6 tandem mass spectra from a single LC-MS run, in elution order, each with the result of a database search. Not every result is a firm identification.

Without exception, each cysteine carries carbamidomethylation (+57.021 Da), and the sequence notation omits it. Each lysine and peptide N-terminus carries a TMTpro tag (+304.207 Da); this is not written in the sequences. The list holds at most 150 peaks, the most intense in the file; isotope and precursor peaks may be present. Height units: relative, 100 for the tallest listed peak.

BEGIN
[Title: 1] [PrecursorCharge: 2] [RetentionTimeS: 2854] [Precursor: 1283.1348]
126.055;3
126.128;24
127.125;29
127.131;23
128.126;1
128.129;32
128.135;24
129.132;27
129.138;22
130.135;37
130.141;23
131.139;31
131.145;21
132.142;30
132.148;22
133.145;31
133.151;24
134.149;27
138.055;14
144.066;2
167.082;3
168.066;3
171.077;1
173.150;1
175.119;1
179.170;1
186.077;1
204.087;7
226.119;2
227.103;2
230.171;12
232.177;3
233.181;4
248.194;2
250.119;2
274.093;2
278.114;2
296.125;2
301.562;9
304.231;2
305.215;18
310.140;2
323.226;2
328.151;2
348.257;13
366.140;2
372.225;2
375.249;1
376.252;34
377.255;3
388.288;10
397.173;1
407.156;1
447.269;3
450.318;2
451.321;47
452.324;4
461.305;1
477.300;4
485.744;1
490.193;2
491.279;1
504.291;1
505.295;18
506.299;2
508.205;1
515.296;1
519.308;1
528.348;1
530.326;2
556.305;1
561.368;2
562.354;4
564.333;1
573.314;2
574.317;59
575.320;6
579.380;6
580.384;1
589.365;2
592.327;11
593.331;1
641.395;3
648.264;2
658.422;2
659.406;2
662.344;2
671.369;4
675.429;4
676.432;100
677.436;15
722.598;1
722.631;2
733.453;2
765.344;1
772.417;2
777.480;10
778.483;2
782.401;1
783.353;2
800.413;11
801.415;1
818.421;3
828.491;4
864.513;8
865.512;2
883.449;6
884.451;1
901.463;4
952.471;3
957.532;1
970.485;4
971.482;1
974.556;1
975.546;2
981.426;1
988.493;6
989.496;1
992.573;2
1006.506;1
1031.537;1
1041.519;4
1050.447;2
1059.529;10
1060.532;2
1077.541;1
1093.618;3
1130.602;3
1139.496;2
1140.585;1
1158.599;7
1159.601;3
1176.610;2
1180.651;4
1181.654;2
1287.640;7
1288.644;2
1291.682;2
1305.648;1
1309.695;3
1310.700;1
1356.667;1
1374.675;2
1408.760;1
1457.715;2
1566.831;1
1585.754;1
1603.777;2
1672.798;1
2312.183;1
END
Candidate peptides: {"AES(+79.97)PETSAVESTQSTPQK": "more likely than not, 75%", "AESPET(+79.97)SAVESTQSTPQK": "less likely, 25%"}
The doubt is over which residue is modified.
Protein's organism: Mus musculus; Precursor neutral mass: 2564.255 Da
What each peak is (best match): 676.432 is y(3)+; 574.317 is b(3)-H3PO4+; 451.321 is y(1)+; 130.135 is tag reporter; 376.252 is b(1)+; 128.129 is tag reporter; 133.145 is tag reporter; 131.139 is tag reporter; 132.142 is tag reporter; 127.125 is tag reporter; 129.132 is tag reporter; 134.149 is tag reporter; 128.135 is tag reporter; 133.151 is tag reporter; 126.128 is tag reporter; 127.131 is tag reporter; 130.141 is tag reporter; 132.148 is tag reporter; 129.138 is tag reporter; 131.145 is tag reporter; 305.215 is tag ion; 505.295 is b(2)+; 677.436 is y(3)+ 13C; 348.257 is a(1)+; 800.413 is b(5)-H3PO4+; 777.480 is y(4)+; 1059.529 is b(8)-H3PO4+; 864.513 is y(5)+; 1158.599 is b(9)-H3PO4+; 1287.640 is b(10)-H3PO4+; 579.380 is y(2)+; 988.493 is b(7)-H3PO4+; 575.320 is b(3)-H3PO4+ 13C; 671.369 is b(4)-H3PO4+; 1180.651 is y(8)+; 901.463 is b(6)-H3PO4+; 477.300 is a(2)+; 452.324 is y(1)+ 13C; 562.354 is y(2)-NH3+; 377.255 is b(1)+ 13C; 1093.618 is y(7)+; 1159.601 is b(9)-H3PO4+ 13C; 1309.695 is y(9)+; 975.546 is y(6)-NH3+; 658.422 is y(3)-H2O+; 1603.777 is b(13)-H3PO4+; 1374.675 is b(11)-H3PO4+; 1288.644 is b(10)-H3PO4+ 13C; 659.406 is y(3)-NH3+; 1139.496 is b(8)-H2O+; 226.119 is internal PQ; 778.483 is y(4)+ 13C; 506.299 is b(2)+ 13C; 865.512 is y(5)+ 13C; 310.140 is internal PET-H2O; 561.368 is y(2)-H2O+; 328.151 is internal PET; 1060.532 is b(8)-H3PO4+ 13C; 227.103 is internal PE; 1181.654 is y(8)+ 13C; 1291.682 is y(9)-H2O+; 992.573 is y(6)+; 1408.760 is y(10)+; 1566.831 is y(12)+; 981.426 is b(6)-H2O+; 1310.700 is y(9)+ 13C; 801.415 is b(5)-H3PO4+ 13C; 580.384 is y(2)+ 13C; 128.126 is tag reporter; 989.496 is b(7)-H3PO4+ 13C; 974.556 is y(6)-H2O+

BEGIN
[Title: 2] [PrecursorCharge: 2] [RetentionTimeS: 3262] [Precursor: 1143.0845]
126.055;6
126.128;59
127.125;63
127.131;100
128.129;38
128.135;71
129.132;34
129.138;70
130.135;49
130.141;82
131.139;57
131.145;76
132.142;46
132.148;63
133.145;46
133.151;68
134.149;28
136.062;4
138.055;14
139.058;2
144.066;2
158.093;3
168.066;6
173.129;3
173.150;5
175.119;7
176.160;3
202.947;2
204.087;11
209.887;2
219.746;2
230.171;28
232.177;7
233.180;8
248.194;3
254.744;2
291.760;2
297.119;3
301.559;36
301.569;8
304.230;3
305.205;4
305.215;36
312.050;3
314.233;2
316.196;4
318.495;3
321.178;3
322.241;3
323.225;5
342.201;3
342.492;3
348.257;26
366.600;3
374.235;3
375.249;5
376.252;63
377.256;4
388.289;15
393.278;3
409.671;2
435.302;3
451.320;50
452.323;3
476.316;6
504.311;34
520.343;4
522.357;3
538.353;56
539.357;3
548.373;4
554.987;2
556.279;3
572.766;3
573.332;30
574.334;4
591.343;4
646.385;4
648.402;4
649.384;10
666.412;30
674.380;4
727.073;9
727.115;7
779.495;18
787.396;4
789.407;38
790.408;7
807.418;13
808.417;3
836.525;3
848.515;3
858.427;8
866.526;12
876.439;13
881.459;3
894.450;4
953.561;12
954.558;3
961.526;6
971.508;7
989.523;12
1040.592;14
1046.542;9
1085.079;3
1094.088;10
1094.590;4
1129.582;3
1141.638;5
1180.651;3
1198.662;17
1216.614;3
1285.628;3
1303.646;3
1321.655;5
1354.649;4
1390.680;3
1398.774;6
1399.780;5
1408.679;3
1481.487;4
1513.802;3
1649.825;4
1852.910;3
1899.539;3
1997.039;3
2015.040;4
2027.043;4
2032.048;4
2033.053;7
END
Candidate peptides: {"AQST(+79.97)DSLGTSSSLQSK": "more likely than not, 65%", "AQSTDS(+79.97)LGTSSSLQSK": "less likely, 25%", "AQS(+79.97)TDSLGTSSSLQSK": "less likely, 10%"}
The doubt is over which residue is modified.
Protein's organism: Mus musculus; Precursor neutral mass: 2284.154 Da
What each peak is (best match): 127.131 is tag reporter; 130.141 is tag reporter; 131.145 is tag reporter; 128.135 is tag reporter; 129.138 is tag reporter; 133.151 is tag reporter; 127.125 is tag reporter; 132.148 is tag reporter; 376.252 is b(1)+; 126.128 is tag reporter; 131.139 is tag reporter; 538.353 is y(2)+; 451.320 is y(1)+; 130.135 is tag reporter; 133.145 is tag reporter; 132.142 is tag reporter; 789.407 is b(5)-H3PO4+; 128.129 is tag reporter; 305.215 is tag ion; 129.132 is tag reporter; 504.311 is b(2)+; 666.412 is y(3)+; 573.332 is b(3)-H2O+; 134.149 is tag reporter; 348.257 is a(1)+; 779.495 is y(4)+; 1198.662 is y(9)+; 1040.592 is y(7)+; 876.439 is b(6)-H3PO4+; 866.526 is y(5)+; 953.561 is y(6)+; 989.523 is b(7)-H3PO4+; 649.384 is y(3)-NH3+; 1094.088 is prec-H3PO4++; 1046.542 is b(8)-H3PO4+; 790.408 is b(5)-H3PO4+ 13C; 476.316 is a(2)+; 1398.774 is y(11)+; 1399.780 is y(11)+ 13C; 1321.655 is b(11)-H3PO4+; 648.402 is y(3)-H2O+; 377.256 is b(1)+ 13C; 674.380 is b(4)-H3PO4+; 1094.590 is prec-H3PO4++ 13C; 520.343 is y(2)-H2O+; 574.334 is b(3)-H2O+ 13C; 1649.825 is b(14)-H3PO4+; 591.343 is b(3)+; 1408.679 is b(12)-H3PO4+; 848.515 is y(5)-H2O+; 1180.651 is y(9)-H2O+; 954.558 is y(6)+ 13C; 1513.802 is y(12)+; 539.357 is y(2)+ 13C; 452.323 is y(1)+ 13C

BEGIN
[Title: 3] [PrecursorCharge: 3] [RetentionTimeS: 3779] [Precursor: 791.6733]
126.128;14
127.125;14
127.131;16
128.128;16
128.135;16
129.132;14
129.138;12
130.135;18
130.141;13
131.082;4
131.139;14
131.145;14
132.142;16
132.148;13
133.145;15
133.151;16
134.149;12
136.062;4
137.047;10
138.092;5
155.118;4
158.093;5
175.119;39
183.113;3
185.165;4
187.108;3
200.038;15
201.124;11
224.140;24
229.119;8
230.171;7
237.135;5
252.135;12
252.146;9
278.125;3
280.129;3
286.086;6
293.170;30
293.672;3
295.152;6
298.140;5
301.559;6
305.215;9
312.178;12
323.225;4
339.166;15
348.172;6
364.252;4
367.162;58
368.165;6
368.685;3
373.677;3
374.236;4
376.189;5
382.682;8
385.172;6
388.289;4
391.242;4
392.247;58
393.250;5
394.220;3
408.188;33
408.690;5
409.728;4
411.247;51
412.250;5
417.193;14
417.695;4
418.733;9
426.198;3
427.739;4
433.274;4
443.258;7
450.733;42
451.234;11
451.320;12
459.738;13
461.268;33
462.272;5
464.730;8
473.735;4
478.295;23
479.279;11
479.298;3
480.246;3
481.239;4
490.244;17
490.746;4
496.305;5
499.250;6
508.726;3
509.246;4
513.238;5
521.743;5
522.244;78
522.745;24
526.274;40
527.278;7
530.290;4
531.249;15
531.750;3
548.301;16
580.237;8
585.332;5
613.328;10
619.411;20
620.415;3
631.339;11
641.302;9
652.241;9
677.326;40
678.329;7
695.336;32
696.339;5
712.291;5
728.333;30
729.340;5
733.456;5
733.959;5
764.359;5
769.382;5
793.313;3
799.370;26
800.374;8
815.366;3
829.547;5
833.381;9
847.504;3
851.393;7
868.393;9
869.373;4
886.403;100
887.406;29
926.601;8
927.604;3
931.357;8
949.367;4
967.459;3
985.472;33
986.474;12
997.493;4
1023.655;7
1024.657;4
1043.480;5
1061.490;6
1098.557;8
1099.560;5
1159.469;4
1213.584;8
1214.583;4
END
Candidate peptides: {"SSS(+79.97)M(+15.99)SS(+79.97)IDLVSASDDVHR": "about even, 50%", "SSS(+79.97)M(+15.99)S(+79.97)SIDLVSASDDVHR": "about even, 40%", "SSSM(+15.99)S(+79.97)S(+79.97)IDLVSASDDVHR": "less likely, 5%"}
The doubt is over which residue is modified.
Protein's organism: Mus musculus; Precursor neutral mass: 2371.998 Da
What each peak is (best match): 886.403 is y(8)+; 392.247 is b(1)+; 411.247 is y(3)+; 526.274 is y(4)+; 175.119 is y(1)+; 461.268 is b(2)-H2O+; 985.472 is y(9)+; 695.336 is b(4)-H3PO4+; 728.333 is y(6)+; 887.406 is y(8)+ 13C; 799.370 is y(7)+; 130.135 is tag reporter; 548.301 is b(3)-H3PO4+; 132.142 is tag reporter; 128.135 is tag reporter; 128.128 is tag reporter; 127.131 is tag reporter; 133.151 is tag reporter; 133.145 is tag reporter; 131.145 is tag reporter; 127.125 is tag reporter; 126.128 is tag reporter; 129.132 is tag reporter; 131.139 is tag reporter; 130.141 is tag reporter; 132.148 is tag reporter; 312.178 is y(2)+; 134.149 is tag reporter; 986.474 is y(9)+ 13C; 129.138 is tag reporter; 201.124 is internal ID-CO; 479.279 is b(2)+; 305.215 is tag ion; 868.393 is y(8)-H2O+; 641.302 is y(5)+; 1098.557 is y(10)+; 229.119 is internal ID; 1213.584 is y(11)+; 800.374 is y(7)+ 13C; 527.278 is y(4)+ 13C; 295.152 is y(2)-NH3+; 729.340 is y(6)+ 13C; 237.135 is internal VH; 696.339 is b(4)-H3PO4+ 13C; 1099.560 is y(10)+ 13C; 412.250 is y(3)+ 13C; 158.093 is y(1)-NH3+; 393.250 is b(1)+ 13C; 462.272 is b(2)-H2O+ 13C; 949.367 is b(6)-H3PO4+; 869.373 is y(8)-NH3+; 364.252 is a(1)+; 509.246 is y(4)-NH3+; 1214.583 is y(11)+ 13C; 187.108 is internal VS; 394.220 is y(3)-NH3+; 793.313 is b(4)+; 967.459 is y(9)-H2O+

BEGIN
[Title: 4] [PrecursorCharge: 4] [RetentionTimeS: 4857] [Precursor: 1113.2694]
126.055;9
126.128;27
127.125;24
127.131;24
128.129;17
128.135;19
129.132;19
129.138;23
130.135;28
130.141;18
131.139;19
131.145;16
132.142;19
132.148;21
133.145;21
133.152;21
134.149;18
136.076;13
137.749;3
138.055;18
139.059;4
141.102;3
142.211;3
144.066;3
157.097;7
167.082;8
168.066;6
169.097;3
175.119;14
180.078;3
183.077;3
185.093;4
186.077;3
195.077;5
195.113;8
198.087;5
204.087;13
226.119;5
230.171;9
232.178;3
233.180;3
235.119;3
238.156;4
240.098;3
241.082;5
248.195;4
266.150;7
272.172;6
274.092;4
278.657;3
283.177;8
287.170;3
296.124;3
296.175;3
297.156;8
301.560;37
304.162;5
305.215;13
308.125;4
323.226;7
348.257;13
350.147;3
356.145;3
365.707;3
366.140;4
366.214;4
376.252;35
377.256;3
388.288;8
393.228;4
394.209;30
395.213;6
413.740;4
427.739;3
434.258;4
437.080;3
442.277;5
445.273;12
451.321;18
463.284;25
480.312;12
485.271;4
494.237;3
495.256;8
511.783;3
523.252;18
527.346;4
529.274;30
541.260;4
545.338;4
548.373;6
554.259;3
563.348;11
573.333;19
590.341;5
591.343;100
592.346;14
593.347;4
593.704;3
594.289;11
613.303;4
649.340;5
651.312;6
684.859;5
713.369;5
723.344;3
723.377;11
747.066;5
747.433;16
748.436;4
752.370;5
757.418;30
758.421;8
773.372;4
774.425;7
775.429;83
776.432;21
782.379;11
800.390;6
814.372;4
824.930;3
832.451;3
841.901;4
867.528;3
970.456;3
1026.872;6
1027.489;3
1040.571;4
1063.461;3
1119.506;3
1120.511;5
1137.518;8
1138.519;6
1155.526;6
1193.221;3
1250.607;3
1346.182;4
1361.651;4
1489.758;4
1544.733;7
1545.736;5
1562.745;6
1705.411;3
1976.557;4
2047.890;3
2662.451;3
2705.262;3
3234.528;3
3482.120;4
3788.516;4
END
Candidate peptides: {"ASQPSPPAQEAGYSTLAQSY(+79.97)TPDHPSELPEEPSSPQER": "less likely, 25%", "ASQPSPPAQEAGYSTLAQSYT(+79.97)PDHPSELPEEPSSPQER": "less likely, 20%", "ASQPSPPAQEAGY(+79.97)STLAQSYTPDHPSELPEEPSSPQER": "less likely, 15%", "ASQPSPPAQEAGYSTLAQS(+79.97)YTPDHPSELPEEPSSPQER": "less likely, 5%", "another sequence or form": "less likely, 35%"}
The doubt is over which residue is modified.
Precursor neutral mass: 4449.048 Da
What each peak is (best match): 591.343 is b(3)+; 775.429 is b(5)+; 376.252 is b(1)+; 529.274 is y(4)+; 394.209 is internal PPAQ; 757.418 is b(5)-H2O+; 130.135 is tag reporter; 126.128 is tag reporter; 463.284 is b(2)+; 127.125 is tag reporter; 127.131 is tag reporter; 129.138 is tag reporter; 776.432 is b(5)+ 13C; 133.145 is tag reporter; 132.148 is tag reporter; 133.152 is tag reporter; 131.139 is tag reporter; 573.333 is b(3)-H2O+; 129.132 is tag reporter; 128.135 is tag reporter; 132.142 is tag reporter; 523.252 is internal PPAQE; 130.141 is tag reporter; 134.149 is tag reporter; 128.129 is tag reporter; 747.433 is a(5)+; 131.145 is tag reporter; 175.119 is y(1)+; 592.346 is b(3)+ 13C; 305.215 is tag ion; 348.257 is a(1)+; 136.076 is imm(Y); 445.273 is b(2)-H2O+; 563.348 is a(3)+; 782.379 is y(7)-H2O+; 594.289 is internal PPAQEA; 167.082 is internal PS-H2O; 297.156 is internal PAQ; 758.421 is b(5)-H2O+ 13C; 195.113 is internal PP; 1137.518 is y(10)-H2O+; 157.097 is internal PS-CO; 266.150 is internal PPA; 800.390 is y(7)+; 1155.526 is y(10)+; 395.213 is internal PPAQ 13C; 1138.519 is y(10)-H2O+ 13C; 226.119 is internal QP; 304.162 is y(2)+; 1040.571 is b(8)+; 185.093 is internal PS; 593.347 is b(3)+ 13C2; 748.436 is a(5)+ 13C; 308.125 is internal GYS; 350.147 is internal PDH; 377.256 is b(1)+ 13C; 554.259 is internal PAQEAG; 169.097 is internal PA; 1250.607 is y(11)-H2O+; 356.145 is internal PEE; 235.119 is internal HP; 141.102 is internal PA-CO

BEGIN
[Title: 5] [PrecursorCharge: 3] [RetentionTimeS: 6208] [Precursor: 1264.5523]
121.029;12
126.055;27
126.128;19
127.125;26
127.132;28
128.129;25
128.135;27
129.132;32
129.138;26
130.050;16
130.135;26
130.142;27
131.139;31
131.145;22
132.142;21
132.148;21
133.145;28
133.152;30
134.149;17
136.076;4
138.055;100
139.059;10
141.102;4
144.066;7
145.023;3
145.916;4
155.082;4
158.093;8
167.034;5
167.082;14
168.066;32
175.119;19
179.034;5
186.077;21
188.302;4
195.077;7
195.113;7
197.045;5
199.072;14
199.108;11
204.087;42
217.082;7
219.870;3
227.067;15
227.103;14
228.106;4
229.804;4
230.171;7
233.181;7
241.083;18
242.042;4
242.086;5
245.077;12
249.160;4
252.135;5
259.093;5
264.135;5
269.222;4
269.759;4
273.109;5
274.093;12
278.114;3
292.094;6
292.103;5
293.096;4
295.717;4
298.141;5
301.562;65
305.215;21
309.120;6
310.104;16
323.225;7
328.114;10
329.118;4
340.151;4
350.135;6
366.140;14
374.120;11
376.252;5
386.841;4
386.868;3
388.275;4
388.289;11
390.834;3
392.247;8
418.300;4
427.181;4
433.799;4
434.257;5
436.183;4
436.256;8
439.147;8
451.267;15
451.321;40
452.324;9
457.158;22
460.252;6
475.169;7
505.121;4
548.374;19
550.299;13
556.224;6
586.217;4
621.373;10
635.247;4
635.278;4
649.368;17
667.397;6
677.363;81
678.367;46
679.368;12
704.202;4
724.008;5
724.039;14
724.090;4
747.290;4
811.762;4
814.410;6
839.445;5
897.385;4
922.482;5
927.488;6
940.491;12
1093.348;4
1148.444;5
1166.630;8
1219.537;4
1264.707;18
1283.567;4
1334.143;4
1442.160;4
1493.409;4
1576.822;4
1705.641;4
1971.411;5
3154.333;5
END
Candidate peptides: {"MNVPET(+79.97)M(+15.99)NEVLDM(+15.99)SDDEGEDAITGDTDK": "about even, 60%", "MNVPETM(+15.99)NEVLDM(+15.99)S(+79.97)DDEGEDAITGDTDK": "less likely, 25%"}
The doubt is over which residue is modified.
Precursor neutral mass: 3790.635 Da
What each peak is (best match): 451.321 is y(1)+; 129.132 is tag reporter; 131.139 is tag reporter; 133.152 is tag reporter; 133.145 is tag reporter; 127.132 is tag reporter; 130.142 is tag reporter; 128.135 is tag reporter; 129.138 is tag reporter; 130.135 is tag reporter; 127.125 is tag reporter; 128.129 is tag reporter; 131.145 is tag reporter; 132.142 is tag reporter; 132.148 is tag reporter; 305.215 is tag ion; 126.128 is tag reporter; 649.368 is b(3)+; 134.149 is tag reporter; 550.299 is b(2)+; 940.491 is y(6)+; 621.373 is a(3)+; 452.324 is y(1)+ 13C; 436.256 is b(1)+; 667.397 is y(3)+; 839.445 is y(5)+; 922.482 is y(6)-H2O+

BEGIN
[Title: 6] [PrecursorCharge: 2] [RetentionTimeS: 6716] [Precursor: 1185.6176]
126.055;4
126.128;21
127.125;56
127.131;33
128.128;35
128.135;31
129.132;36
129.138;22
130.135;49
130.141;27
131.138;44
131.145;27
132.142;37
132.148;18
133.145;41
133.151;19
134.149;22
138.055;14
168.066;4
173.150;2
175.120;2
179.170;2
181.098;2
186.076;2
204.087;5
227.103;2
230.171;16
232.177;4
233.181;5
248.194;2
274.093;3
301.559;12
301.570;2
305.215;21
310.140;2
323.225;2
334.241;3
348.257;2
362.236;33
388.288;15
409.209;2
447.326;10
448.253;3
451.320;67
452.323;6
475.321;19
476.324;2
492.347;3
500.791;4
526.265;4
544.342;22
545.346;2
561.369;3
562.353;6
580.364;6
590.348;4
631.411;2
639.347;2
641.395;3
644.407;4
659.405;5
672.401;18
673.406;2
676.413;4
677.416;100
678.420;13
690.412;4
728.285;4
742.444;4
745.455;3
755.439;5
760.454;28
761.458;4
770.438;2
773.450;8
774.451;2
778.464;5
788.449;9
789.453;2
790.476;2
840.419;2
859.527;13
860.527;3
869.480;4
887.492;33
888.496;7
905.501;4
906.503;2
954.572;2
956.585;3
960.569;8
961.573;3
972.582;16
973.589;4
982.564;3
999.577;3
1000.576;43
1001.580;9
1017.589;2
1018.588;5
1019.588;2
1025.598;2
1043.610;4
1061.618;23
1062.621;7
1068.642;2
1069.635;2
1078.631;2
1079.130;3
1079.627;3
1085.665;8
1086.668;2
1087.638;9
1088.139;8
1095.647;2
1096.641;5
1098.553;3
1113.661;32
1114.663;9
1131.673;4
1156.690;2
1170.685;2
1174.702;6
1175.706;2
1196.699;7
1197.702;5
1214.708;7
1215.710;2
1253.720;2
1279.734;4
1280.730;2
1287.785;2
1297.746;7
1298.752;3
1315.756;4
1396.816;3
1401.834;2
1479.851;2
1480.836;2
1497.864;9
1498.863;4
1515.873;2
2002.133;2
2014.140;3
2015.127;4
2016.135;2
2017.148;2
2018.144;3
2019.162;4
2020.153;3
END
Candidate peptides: {"GISQT(+79.97)NLITTVT(+79.97)PEK": "more likely than not, 80%", "GIS(+79.97)QTNLITTVT(+79.97)PEK": "less likely, 20%"}
The doubt is over which residue is modified.
Precursor neutral mass: 2369.221 Da
What each peak is (best match): 677.416 is y(3)+; 451.320 is y(1)+; 127.125 is tag reporter; 130.135 is tag reporter; 131.138 is tag reporter; 1000.576 is b(7)-H3PO4+; 133.145 is tag reporter; 132.142 is tag reporter; 129.132 is tag reporter; 128.128 is tag reporter; 362.236 is b(1)+; 127.131 is tag reporter; 887.492 is b(6)-H3PO4+; 1113.661 is b(8)-H3PO4+; 128.135 is tag reporter; 760.454 is y(4)-H3PO4+; 131.145 is tag reporter; 130.141 is tag reporter; 1061.618 is y(7)-H3PO4+; 544.342 is b(3)-H2O+; 134.149 is tag reporter; 129.138 is tag reporter; 126.128 is tag reporter; 305.215 is tag ion; 133.151 is tag reporter; 475.321 is b(2)+; 132.148 is tag reporter; 672.401 is b(4)-H2O+; 859.527 is y(5)-H3PO4+; 678.420 is y(3)+ 13C; 447.326 is a(2)+; 1001.580 is b(7)-H3PO4+ 13C; 1114.663 is b(8)-H3PO4+ 13C; 773.450 is b(5)-H3PO4+; 960.569 is y(6)-H3PO4+; 888.496 is b(6)-H3PO4+ 13C; 1214.708 is b(9)-H3PO4+; 1062.621 is y(7)-H3PO4+ 13C; 562.353 is b(3)+; 1174.702 is y(8)-H3PO4+; 452.323 is y(1)+ 13C; 580.364 is y(2)+; 659.405 is y(3)-H2O+; 761.458 is y(4)-H3PO4+ 13C; 1315.756 is b(10)-H3PO4+; 690.412 is b(4)+; 860.527 is y(5)-H3PO4+ 13C; 1098.553 is b(7)+; 961.573 is y(6)-H3PO4+ 13C; 334.241 is a(1)+; 1175.706 is y(8)-H3PO4+ 13C; 476.324 is b(2)+ 13C; 840.419 is y(4)-H2O+; 673.406 is b(4)-H2O+ 13C; 545.346 is b(3)-H2O+ 13C; 1287.785 is y(9)-H3PO4+; 1215.710 is b(9)-H3PO4+ 13C; 774.451 is b(5)-H3PO4+ 13C; 227.103 is internal PE; 1401.834 is y(10)-H3PO4+

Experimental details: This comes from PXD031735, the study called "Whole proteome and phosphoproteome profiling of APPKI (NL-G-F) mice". The material is from Mus musculus. Recorded for this sample: material: brain. The proteins were cleaved with trypsin. Instrument = Q Exactive HF; fragmentation = HCD.